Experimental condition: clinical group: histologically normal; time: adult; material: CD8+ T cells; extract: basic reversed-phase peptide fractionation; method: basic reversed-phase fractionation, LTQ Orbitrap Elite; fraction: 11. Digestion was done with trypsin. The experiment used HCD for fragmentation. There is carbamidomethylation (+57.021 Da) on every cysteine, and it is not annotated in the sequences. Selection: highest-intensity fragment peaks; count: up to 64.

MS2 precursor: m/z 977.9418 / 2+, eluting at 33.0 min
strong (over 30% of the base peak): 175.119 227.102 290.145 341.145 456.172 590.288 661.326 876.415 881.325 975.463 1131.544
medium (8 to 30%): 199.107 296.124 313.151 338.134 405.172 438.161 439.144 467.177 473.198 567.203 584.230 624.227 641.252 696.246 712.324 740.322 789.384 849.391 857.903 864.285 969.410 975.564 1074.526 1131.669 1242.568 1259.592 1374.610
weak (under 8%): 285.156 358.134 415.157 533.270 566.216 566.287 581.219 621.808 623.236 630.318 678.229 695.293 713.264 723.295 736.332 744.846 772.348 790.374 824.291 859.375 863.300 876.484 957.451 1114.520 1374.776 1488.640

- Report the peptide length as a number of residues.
  18 amino acid residues.

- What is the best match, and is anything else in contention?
  [-17.0265]-QEPENDQGVVSQAGKDDR
Chance of being right: 0.99

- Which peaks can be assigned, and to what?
  876.415: y8, 456.172: int(PEND), 290.145: y2, 661.326: y6, 590.288: y5, 175.119: y1, 881.325: b8, 341.145: int(PEN), 227.102: int(EP), 584.230: int(PENDQ), 405.172: y3, 696.246: b6, 857.903: y16^2, 789.384: y7, 641.252: int(PENDQG), 338.134: b3, 849.391: y16-NH3^2, 199.107: int(EP-CO), 467.177: b4, 630.318: y12^2, 533.270: y4, 581.219: b5, 621.808: y12-NH3^2, 285.156: int(QGV), 415.157: int(NDQG), 358.134: int(NDQ), 566.287: y11^2